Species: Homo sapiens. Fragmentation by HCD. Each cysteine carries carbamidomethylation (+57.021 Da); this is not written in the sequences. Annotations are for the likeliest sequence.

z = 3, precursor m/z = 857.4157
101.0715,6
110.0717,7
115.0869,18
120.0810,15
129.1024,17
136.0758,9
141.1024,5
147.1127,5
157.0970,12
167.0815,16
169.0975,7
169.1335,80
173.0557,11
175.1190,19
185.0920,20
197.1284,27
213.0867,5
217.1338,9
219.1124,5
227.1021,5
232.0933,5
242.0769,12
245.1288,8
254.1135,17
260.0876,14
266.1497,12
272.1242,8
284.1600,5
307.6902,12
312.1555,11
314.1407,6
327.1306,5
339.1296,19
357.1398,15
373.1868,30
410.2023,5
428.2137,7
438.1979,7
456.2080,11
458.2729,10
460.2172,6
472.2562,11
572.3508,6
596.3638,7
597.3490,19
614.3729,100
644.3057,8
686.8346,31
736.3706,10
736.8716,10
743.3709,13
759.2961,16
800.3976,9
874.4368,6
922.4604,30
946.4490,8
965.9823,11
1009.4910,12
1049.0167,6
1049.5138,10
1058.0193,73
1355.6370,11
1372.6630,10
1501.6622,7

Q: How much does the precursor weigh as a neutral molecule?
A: 2569.225 Da = 3 × (m/z − 1.00728).

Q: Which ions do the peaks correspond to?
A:
175.1190  y1+
614.3729  y5+
307.6902  y5++
946.4490  y8+
1372.6630  y12+
686.8346  y12++
736.3706  y13++
800.3976  y14++
922.4604  y16++
965.9823  y17++
1009.4910  y18++
1058.0193  y19++
173.0557  b2+
260.0876  b3+
357.1398  b4+
456.2080  b5+
596.3638  y5-H2O+
597.3490  y5-NH3+
1355.6370  y12-NH3+
1049.0167  y19-H2O++
1049.5138  y19-NH3++
242.0769  b3-H2O+
339.1296  b4-H2O+
438.1979  b5-H2O+
232.0933  a3+
428.2137  a5+
157.0970  int. SP-CO
167.0815  int. SP-H2O
169.1335  int. PV-CO
185.0920  int. SP
197.1284  int. PV
213.0867  int. DP
217.1338  int. PF-CO
245.1288  int. PF
254.1135  int. PSS-H2O
266.1497  int. SPV-H2O
272.1242  int. PSS
284.1600  int. SPV
373.1868  int. PFQ
460.2172  int. SPFQ
472.2562  int. PFQV
644.3057  int. PSSPFQ
101.0715  immonium Q
120.0810  immonium F
736.8716  y13++ isotope

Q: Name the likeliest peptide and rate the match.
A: DGSPVPSSPFQVPVTEGCDPSRVR
Confidence: 0.99